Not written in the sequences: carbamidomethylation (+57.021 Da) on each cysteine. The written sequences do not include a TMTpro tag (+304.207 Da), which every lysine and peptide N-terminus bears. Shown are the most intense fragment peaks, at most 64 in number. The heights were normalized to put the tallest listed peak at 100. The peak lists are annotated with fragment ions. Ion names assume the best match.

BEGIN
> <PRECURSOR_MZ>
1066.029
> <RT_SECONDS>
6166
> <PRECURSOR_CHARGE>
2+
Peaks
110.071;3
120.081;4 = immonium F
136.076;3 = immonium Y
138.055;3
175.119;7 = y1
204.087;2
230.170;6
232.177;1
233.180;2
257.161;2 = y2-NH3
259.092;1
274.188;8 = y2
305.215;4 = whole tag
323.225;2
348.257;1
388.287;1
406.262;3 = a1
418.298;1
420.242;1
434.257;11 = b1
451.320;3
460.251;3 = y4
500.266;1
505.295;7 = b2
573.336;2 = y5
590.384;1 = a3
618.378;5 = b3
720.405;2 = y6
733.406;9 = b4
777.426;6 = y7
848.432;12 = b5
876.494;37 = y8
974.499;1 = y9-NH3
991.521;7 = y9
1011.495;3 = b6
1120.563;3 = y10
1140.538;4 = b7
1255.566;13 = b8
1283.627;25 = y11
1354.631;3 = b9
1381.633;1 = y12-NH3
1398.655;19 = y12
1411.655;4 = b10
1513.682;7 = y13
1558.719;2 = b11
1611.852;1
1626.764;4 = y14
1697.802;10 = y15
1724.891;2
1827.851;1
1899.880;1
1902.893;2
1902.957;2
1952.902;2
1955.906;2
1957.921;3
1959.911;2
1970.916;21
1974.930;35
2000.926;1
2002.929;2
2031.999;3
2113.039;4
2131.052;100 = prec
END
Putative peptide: EALDDYEDVGFIGEVR - 99%
Modifications: only the fixed ones | Elemental formula: C88[13C]7H144N20[15N]2O33 | Intensity explained: 74% | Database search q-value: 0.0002 | Residues whose order the peaks leave open: G13-E14

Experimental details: The biological source of the sample is Rattus norvegicus. Experimental condition: material: hippocampus; time: young adult (8 weeks old at start); tmt mix: ethanol gavage and water gavage rats; fraction: 1. Proteins were digested with trypsin. Instrument = Q Exactive HF.